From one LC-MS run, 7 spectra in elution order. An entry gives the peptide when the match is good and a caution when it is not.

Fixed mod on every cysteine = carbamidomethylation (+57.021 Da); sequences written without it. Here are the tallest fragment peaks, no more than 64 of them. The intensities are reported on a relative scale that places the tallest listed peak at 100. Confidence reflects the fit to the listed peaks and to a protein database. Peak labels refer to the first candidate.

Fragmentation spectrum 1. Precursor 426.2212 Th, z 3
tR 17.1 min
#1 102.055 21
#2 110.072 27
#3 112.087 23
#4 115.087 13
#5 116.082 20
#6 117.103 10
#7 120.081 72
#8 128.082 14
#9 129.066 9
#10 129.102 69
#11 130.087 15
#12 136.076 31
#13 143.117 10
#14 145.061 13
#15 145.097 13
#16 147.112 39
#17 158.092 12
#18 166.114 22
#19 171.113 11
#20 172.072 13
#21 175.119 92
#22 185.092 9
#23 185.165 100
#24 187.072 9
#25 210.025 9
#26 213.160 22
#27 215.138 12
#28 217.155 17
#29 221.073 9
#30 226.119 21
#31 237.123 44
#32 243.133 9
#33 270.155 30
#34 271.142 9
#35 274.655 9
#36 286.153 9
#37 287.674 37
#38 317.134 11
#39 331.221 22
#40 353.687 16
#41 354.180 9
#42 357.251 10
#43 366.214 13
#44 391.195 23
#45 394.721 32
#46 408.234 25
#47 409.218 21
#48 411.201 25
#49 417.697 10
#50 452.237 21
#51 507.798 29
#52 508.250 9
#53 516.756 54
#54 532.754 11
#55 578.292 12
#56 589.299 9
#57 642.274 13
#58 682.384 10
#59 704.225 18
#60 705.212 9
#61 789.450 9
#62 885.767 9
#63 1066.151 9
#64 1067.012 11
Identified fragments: none made
Proposed peptides: not identified

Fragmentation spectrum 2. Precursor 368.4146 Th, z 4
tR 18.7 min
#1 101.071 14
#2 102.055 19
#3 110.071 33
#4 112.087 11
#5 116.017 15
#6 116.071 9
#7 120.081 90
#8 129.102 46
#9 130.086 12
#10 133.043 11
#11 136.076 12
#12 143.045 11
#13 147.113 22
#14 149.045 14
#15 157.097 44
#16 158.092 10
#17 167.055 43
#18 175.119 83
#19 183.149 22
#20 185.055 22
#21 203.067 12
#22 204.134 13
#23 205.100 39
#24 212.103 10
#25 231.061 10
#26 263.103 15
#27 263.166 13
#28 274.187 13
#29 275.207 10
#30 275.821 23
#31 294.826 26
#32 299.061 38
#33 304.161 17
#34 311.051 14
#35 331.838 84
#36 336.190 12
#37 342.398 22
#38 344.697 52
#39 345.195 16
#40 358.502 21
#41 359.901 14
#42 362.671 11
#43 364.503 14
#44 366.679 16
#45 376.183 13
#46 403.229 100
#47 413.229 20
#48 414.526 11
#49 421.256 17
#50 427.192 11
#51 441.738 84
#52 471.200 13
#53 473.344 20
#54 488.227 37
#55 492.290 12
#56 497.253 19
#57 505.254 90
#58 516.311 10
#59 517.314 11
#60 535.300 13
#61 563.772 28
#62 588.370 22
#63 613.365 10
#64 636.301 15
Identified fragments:
175.119 → y1 +R
263.166 → y4^2 +RPP
344.697 → y5^2 +Y
413.229 → y6^2 +H
275.821 → y6^3
441.738 → y7^2 +G
294.826 → y7^3
563.772 → y9^2 +DE
376.183 → y9^3
414.526 → y10^3 +D
158.092 → y1-17
497.253 → y8-18^2
102.055 → immonium E
110.071 → immonium H
112.087 → immonium R-17
136.076 → immonium Y
Proposed peptides:
  NDDDEGHYRPPR | 0.90
Theoretical neutral mass: 1469.6284 Da
Precursor error: +0.6 ppm
Bond coverage: 7 of 11
From protein: EndoU domain-containing protein (Mp_5g04160, A0AAF6BET0)
Species: Marchantia polymorpha
Another precursor seems to contribute: KAQCPIVER (3+, m/z 367.53): y2 304.161, y3 403.229, b4 488.227, y4 516.311, y5 613.365

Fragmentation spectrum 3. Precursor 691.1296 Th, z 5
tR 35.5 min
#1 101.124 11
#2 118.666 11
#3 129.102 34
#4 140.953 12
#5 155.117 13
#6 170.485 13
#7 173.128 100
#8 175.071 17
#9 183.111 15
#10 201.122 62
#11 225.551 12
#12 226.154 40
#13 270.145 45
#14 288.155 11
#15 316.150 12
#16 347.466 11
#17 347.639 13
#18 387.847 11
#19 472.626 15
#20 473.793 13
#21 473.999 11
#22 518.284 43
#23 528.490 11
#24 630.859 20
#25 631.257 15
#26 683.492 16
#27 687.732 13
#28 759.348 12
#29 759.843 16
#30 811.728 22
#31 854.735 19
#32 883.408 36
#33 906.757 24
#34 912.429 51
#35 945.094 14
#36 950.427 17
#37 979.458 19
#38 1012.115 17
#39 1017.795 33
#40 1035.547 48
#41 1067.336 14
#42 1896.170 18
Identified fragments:
1035.547 → y10
518.284 → y10^2
630.859 → y12^2 +PK
883.408 → y25^3
912.429 → y26^3 +S
950.427 → y27^3 +N
1017.795 → y29^3 +DS
201.122 → b2 +LS
288.155 → b3 +S
979.458 → b28^3
129.102 → y1-18
226.154 → y2-18
183.111 → b2-18
270.145 → b3-18
173.128 → a2
687.732 → parent-17^5
175.071 → internal SS
316.150 → internal SID
Proposed peptides:
  LSSIDSNSSETNTHSDDSSLNPKPPTSHSGKPK | 0.90
Theoretical neutral mass: 3450.6135 Da
Precursor error: -0.5 ppm
Bond coverage: 9 of 32

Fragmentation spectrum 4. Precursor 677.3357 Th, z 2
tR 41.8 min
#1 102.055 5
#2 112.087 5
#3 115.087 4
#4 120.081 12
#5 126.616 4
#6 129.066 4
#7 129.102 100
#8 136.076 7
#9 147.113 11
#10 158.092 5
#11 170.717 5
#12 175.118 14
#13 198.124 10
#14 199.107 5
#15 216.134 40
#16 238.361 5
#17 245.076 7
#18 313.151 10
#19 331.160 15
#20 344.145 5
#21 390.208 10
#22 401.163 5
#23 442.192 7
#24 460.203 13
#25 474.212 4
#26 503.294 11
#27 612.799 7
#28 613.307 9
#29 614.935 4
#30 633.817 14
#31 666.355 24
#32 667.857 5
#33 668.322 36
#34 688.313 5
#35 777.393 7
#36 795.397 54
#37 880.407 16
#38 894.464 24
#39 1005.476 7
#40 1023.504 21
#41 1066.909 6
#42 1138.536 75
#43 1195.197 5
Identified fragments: none made
Proposed peptides: unidentified

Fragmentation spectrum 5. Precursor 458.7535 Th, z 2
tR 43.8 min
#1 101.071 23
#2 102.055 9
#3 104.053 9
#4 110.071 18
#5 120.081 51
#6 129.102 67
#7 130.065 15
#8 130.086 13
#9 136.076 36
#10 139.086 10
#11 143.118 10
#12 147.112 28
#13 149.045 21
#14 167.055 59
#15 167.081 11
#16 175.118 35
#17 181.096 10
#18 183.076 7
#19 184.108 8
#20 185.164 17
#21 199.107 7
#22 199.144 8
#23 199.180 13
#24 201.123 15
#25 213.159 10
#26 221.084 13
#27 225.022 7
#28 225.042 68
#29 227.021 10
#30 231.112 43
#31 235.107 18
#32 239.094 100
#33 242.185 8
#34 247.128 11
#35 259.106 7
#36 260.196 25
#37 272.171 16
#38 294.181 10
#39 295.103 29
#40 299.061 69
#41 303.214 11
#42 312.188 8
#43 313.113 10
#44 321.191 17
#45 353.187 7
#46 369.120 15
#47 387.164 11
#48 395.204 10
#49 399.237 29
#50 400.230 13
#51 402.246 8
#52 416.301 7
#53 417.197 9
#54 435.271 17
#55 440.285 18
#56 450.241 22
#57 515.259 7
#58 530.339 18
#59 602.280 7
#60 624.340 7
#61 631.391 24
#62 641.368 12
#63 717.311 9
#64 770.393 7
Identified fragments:
147.112 → y1 +K
303.214 → y2 +R
416.301 → y3 +L
530.339 → y4 +N
259.106 → b2 +[Gln->pyro-Glu]-QF
387.164 → b3 +Q
770.393 → b6 +NLR
129.102 → y1-18
130.086 → y1-17
641.368 → y5-17
321.191 → y5-17^2
231.112 → a2
450.241 → parent-17^2
101.071 → immonium Q
120.081 → immonium F
Proposed peptides:
  [Gln->pyro-Glu]-QFQNLRK | 0.80
  other | 0.20

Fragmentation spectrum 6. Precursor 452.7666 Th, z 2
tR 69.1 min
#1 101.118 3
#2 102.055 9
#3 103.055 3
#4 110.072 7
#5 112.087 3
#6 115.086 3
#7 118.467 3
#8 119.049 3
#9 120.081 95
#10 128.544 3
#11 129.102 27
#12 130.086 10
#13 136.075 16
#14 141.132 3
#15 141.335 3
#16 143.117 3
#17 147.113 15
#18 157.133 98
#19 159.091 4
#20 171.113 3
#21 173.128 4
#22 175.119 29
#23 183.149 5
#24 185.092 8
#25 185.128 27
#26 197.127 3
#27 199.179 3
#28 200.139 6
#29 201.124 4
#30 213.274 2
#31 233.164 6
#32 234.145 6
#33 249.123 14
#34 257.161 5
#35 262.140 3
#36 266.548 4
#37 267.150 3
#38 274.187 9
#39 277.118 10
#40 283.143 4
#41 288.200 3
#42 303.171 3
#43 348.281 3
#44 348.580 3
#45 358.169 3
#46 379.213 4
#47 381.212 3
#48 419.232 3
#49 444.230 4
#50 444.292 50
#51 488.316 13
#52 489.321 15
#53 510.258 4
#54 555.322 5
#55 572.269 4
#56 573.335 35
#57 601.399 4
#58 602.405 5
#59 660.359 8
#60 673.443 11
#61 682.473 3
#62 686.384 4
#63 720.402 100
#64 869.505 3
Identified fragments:
175.119 → y1 +R
274.187 → y2 +V
444.292 → y4 +GI
573.335 → y5 +E
720.402 → y6 +F
185.128 → b2 +AI
257.161 → y2-17
555.322 → y5-18
157.133 → a2
143.117 → internal GI-28
171.113 → internal GI
249.123 → internal FE-28
277.118 → internal FE
102.055 → immonium E
112.087 → immonium R-17
120.081 → immonium F
Proposed peptides:
  AIFEGIVR | 0.85
  other | 0.15
Theoretical neutral mass: 903.5178 Da
Precursor error: +0.9 ppm
Bond coverage: 5 of 7

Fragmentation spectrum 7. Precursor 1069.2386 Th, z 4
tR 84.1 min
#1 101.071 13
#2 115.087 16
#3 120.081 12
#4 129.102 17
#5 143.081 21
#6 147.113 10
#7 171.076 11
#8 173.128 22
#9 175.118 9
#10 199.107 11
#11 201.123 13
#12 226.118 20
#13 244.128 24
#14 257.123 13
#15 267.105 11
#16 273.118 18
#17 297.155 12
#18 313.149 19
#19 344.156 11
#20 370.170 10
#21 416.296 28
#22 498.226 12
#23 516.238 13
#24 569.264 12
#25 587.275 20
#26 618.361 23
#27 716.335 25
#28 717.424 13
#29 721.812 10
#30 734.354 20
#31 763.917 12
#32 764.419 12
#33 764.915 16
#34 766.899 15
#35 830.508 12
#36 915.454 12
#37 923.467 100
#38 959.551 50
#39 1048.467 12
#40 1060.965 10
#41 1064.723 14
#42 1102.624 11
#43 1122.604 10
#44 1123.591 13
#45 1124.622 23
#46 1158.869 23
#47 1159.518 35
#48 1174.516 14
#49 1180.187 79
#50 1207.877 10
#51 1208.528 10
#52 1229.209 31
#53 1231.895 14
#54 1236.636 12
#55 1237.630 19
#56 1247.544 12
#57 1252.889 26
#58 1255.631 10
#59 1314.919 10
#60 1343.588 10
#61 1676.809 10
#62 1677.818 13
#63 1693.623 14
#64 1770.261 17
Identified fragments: none made
Proposed peptides: no confident match

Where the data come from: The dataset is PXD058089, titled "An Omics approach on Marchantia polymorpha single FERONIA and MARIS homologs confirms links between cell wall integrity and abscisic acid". The sample was prepared from Marchantia polymorpha. The proteins had been digested by trypsin. Mass spectrometer: Q Exactive Plus. Fragmentation method: HCD.